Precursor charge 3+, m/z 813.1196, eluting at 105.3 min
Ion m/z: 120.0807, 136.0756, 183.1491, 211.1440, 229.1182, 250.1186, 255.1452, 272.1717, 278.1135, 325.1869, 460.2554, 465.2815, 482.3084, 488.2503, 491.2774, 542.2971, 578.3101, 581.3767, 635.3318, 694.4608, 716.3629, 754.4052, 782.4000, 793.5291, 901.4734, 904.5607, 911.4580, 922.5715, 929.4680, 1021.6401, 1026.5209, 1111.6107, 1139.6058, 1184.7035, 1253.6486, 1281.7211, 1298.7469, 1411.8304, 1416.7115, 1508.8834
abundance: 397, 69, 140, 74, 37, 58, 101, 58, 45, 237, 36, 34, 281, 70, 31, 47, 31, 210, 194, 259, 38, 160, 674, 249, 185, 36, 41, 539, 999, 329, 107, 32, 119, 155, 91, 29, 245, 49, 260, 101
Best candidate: [TMTpro]-GESGFFPINYVEVIVPLPR, probability 99%
Molecular formula: C110[13C]7H178N24[15N]2O30
Calculated monoisotopic mass: 2436.3378 Da
Matched intensity: 99%
Source protein: Endophilin-A3 (Sh3gl3, O35180)
Protein's organism: Rattus norvegicus
Observed mass: 2436.337 Da
Matched peaks: [(929.4680, "b6"), (782.4000, "b5"), (922.5715, "y8"), (120.0807, "imm. F"), (1021.6401, "y9"), (482.3084, "y4"), (1416.7115, "b10"), (694.4608, "y6"), (793.5291, "y7"), (1298.7469, "y11"), (325.1869, "int. PIN"), (581.3767, "y5"), (635.3318, "b4"), (901.4734, "a6"), (754.4052, "a5"), (1184.7035, "y10"), (183.1491, "int. PI-CO"), (1139.6058, "b8"), (1026.5209, "b7"), (255.1452, "y2-NH3"), (1508.8834, "y13"), (1253.6486, "b9"), (211.1440, "int. PI"), (488.2503, "int. PINY"), (136.0756, "imm. Y"), (272.1717, "y2"), (250.1186, "int. NY-CO"), (1411.8304, "y12"), (278.1135, "int. NY"), (911.4580, "b6-H2O"), (716.3629, "int. PINYVE"), (229.1182, "int. VE"), (904.5607, "y8-H2O"), (465.2815, "y4-NH3"), (1111.6107, "a8"), (578.3101, "b3"), (491.2774, "b2"), (1281.7211, "y11-NH3")]

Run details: Species of origin: Rattus norvegicus. The sample: material: hippocampus; time: aged (70 weeks old at start); tmt mix: ethanol gavage and water gavage rats; fraction: 14. Enzyme: trypsin. Data acquired on Q Exactive HF.